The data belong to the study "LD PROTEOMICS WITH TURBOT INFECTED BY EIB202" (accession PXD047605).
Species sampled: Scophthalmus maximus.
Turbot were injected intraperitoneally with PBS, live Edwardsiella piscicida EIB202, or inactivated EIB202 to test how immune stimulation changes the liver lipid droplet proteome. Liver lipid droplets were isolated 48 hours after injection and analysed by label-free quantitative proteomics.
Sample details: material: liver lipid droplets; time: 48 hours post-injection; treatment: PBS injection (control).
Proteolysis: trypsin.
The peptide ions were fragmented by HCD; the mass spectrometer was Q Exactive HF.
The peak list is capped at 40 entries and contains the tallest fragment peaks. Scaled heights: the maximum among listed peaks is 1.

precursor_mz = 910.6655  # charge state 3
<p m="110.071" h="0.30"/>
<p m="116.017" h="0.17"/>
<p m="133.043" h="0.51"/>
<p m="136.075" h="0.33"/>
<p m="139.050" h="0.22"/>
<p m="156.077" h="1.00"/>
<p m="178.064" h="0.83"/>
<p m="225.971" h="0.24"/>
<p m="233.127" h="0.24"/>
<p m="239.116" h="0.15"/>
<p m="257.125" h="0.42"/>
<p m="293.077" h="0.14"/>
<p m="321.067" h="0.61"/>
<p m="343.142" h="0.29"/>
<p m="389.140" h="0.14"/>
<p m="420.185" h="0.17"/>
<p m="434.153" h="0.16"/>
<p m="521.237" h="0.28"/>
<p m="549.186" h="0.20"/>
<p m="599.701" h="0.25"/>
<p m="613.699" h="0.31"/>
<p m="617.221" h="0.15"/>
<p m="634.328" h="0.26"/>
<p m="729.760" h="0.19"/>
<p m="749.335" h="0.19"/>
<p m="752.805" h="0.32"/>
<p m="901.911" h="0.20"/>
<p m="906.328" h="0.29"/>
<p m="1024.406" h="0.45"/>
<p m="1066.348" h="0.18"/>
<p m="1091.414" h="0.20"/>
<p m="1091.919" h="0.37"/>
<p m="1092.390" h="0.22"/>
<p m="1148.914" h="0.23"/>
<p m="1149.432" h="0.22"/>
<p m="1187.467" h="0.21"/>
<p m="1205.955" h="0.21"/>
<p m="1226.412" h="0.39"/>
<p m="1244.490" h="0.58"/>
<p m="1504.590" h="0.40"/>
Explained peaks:
- y1, 156.077
- y2, 257.125
- y3, 420.185
- y4, 521.237
- y5, 634.328
- y6, 749.335
- y8, 1024.406
- y9, 1187.467
- y10, 1244.490
- y12, 1504.590
- y12++, 752.805
- y17++, 1091.414
- y18++, 1148.914
- b2, 321.067
- b3, 434.153
- b4, 549.186
- b7, 906.328
- b8, 1066.348
- b9++, 613.699
- y2-H2O, 239.116
- a1, 133.043
- a2, 293.077
- imm H, 110.071
- imm Y, 136.075
- y17++ isotope, 1091.919
Shortlist:
1. C[Carbamidomethyl]C[Carbamidomethyl]LDGYHC[Carbamidomethyl]C[Carbamidomethyl]PYGYDC[Carbamidomethyl]DLTYTH 99%
Chemical formula: C114H156N30O39S5
Precursor mass error: -0.1 ppm
Cleavages seen: 15 of 20